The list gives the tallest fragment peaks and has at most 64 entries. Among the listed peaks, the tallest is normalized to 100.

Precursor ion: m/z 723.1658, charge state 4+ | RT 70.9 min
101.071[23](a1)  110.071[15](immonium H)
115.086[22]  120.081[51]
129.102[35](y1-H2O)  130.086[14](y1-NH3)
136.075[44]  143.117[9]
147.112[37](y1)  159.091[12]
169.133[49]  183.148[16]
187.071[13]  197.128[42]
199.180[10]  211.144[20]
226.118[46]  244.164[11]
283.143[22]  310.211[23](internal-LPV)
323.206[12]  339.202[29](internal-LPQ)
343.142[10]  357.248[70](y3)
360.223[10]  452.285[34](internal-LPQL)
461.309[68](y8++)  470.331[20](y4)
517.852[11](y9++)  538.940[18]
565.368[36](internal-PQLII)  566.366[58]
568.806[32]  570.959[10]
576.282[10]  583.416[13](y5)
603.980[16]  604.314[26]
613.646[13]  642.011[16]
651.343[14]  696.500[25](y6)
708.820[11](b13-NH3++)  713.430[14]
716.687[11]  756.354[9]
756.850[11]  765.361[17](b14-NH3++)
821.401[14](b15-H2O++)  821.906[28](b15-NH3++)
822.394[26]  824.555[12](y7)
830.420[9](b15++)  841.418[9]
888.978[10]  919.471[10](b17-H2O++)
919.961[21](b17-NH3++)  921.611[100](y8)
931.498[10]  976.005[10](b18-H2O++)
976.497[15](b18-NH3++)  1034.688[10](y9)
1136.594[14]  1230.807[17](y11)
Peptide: QGIHDM[Oxidation]LEHGGNKILPVLPQLIIPIK - high, 90%
Precursor error: +1.1 ppm | Bond coverage: 9 of 25 | Protein: Parkin coregulated gene protein (PACRG, Q96M98) | Position in protein: 129-154 | Residues whose order the peaks leave open: Q1-L15, P16-V17, P24-I25

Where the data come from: Biological source: Homo sapiens. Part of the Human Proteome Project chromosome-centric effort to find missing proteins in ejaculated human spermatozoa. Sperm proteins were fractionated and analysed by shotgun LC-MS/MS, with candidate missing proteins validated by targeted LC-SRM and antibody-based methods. Sample conditions: material: ejaculated spermatozoa. Peptides were produced with trypsin as the protease. Dissociation method: HCD.